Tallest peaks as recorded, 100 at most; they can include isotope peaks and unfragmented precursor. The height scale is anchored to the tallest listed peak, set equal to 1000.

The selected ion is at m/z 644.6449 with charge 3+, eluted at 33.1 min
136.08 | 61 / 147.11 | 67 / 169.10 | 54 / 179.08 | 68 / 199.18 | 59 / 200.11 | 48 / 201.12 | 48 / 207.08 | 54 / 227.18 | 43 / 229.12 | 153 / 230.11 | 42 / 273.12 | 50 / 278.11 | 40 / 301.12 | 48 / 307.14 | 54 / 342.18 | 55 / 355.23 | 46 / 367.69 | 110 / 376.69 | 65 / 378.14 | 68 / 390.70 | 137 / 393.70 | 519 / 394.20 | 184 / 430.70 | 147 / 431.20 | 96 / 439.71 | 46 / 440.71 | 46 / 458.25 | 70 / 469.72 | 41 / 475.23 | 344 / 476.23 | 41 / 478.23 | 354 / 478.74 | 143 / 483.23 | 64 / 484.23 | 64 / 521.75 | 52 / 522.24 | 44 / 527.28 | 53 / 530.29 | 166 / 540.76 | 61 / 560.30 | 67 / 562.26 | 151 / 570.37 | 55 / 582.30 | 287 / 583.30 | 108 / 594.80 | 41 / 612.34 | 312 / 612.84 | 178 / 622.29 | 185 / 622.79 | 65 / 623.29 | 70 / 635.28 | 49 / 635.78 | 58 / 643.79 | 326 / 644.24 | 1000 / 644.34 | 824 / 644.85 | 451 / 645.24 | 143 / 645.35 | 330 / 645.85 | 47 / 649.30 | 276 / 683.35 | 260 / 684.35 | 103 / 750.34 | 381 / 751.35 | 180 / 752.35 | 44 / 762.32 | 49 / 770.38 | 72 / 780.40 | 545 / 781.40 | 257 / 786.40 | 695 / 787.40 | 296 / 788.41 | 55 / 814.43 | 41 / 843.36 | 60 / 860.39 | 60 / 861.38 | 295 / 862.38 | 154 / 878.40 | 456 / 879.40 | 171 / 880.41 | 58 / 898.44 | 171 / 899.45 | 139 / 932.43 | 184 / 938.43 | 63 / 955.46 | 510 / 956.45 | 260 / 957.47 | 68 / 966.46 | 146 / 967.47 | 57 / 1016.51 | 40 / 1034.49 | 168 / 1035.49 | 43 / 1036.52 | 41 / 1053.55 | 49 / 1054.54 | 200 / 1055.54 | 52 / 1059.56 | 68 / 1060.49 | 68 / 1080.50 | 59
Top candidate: [+43.0058]-RGPEVTSQGVQTSSPAC[+57.0215]K
Probability: 0.99
Formula: C77H130N26O30S
Calculated mass: 1930.9167 Da
Bond coverage: 14 of 17
Neutral mass: 1930.913 Da
Ions assigned:
mz,ion
147.11,y1
169.10,internal PA
200.11,b1
201.12,internal VT
229.12,internal EV
230.11,internal QT
273.12,y5-NH3^2
307.14,y2
342.18,b6^2
376.69,b7-H2O^2
430.70,y8-H2O^2
431.20,y8-H2O^2 13C
439.71,y8^2
469.72,b9-NH3^2
475.23,y4
476.23,y4 13C
478.23,b9^2
478.74,b9^2 13C
483.23,b4
562.26,y5
582.30,b5
583.30,b5 13C
649.30,y6
683.35,b6
684.35,b6 13C
750.34,y7
751.35,y7 13C
752.35,y7 13C2
770.38,b7
860.39,y8-H2O
861.38,y8-NH3
862.38,y8-NH3 13C
878.40,y8
879.40,y8 13C
880.41,y8 13C2
898.44,b8
938.43,b9-NH3
955.46,b9
966.46,p^2
1034.49,y10
1035.49,y10 13C
1036.52,b10-H2O
1054.54,b10
1055.54,b10 13C

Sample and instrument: The analysed material came from Homo sapiens. Recorded for this sample: strain: U2OS; extract: His10-SUMO-2 conjugate purification (denaturing). Proteins were cut into peptides with trypsin. The technique used to fragment the peptides was HCD.